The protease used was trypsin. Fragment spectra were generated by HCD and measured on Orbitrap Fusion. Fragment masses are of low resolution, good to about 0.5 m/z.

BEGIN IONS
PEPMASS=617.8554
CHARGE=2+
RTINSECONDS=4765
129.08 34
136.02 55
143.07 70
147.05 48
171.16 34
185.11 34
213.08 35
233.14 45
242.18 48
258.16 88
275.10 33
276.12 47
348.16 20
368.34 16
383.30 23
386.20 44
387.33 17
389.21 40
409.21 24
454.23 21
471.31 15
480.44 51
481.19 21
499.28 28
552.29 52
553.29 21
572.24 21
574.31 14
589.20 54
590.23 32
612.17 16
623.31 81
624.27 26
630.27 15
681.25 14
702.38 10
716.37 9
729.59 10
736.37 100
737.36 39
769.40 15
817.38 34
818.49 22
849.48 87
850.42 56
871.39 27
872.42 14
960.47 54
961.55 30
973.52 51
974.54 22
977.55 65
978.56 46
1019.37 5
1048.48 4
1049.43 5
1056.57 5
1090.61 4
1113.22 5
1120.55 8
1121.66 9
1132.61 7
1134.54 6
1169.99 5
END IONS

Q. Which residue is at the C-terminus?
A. It is lysine (K).

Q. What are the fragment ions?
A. 147.05 = y1 +K, 276.12 = y2 +E, 389.21 = y3 +L, 552.29 = y4 +Y, 623.31 = y5 +A, 736.37 = y6 +L, 849.48 = y7 +L, 977.55 = y8 +Q, 1090.61 = y9 +I, 574.31 = y10^2 +G, 258.16 = b3 +SGI, 386.20 = b4 +Q, 499.28 = b5 +L, 129.08 = y1-H2O, 471.31 = a5, 136.02 = imm(Y), 553.29 = y4+i, 624.27 = y5+i, 737.36 = y6+i, 850.42 = y7+i, 978.56 = y8+i

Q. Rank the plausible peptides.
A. SGIQLLAYLEK
Chance of being right: 99%

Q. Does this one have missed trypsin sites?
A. No.

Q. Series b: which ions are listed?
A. b3, b4 and b5.